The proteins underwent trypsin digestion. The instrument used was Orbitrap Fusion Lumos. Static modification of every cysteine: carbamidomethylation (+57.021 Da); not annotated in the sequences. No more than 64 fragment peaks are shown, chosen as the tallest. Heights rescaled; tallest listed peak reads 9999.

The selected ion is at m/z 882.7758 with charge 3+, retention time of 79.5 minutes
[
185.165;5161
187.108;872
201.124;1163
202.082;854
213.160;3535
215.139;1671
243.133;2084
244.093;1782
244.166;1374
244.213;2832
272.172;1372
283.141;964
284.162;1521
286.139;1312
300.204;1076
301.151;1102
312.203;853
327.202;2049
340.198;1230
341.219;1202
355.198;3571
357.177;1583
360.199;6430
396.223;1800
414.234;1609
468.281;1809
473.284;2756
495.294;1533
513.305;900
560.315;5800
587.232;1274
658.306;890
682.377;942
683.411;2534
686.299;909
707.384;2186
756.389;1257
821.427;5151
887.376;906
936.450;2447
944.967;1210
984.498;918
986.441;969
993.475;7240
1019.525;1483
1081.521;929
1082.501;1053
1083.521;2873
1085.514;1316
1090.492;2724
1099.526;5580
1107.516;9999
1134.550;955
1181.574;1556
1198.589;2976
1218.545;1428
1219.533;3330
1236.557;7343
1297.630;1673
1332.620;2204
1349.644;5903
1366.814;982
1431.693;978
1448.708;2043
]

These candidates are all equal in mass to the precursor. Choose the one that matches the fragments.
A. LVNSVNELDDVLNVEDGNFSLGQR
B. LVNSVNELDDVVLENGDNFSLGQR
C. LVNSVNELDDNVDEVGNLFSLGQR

It's B: LVNSVNELDDVVLENGDNFSLGQR. Count of matched b and y ions: 15 for A, 19 for B and 11 for C.

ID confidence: very high
Assignments: 185.165 is a2, 187.108 is int. SV, 201.124 is int. SL, 202.082 is int. NS, 213.160 is b2, 215.139 is int. EL-CO, 243.133 is int. EL, 244.093 is int. NE, 283.141 is int. VNS-H2O, 301.151 is int. VNS, 327.202 is b3, 357.177 is int. NEL, 360.199 is y3, 396.223 is b4-H2O, 414.234 is b4, 473.284 is y4, 495.294 is b5-H2O, 513.305 is b5, 560.315 is y5, 707.384 is y6, 756.389 is b7, 821.427 is y7, 936.450 is y8, 984.498 is b9, 993.475 is y9, 1081.521 is b10-H2O, 1082.501 is b10-NH3, 1090.492 is y10-NH3, 1099.526 is b10, 1107.516 is y10, 1181.574 is b11-NH3, 1198.589 is b11, 1218.545 is y11-H2O, 1219.533 is y11-NH3, 1236.557 is y11, 1332.620 is y12-NH3, 1349.644 is y12, 1431.693 is y13-NH3, 1448.708 is y13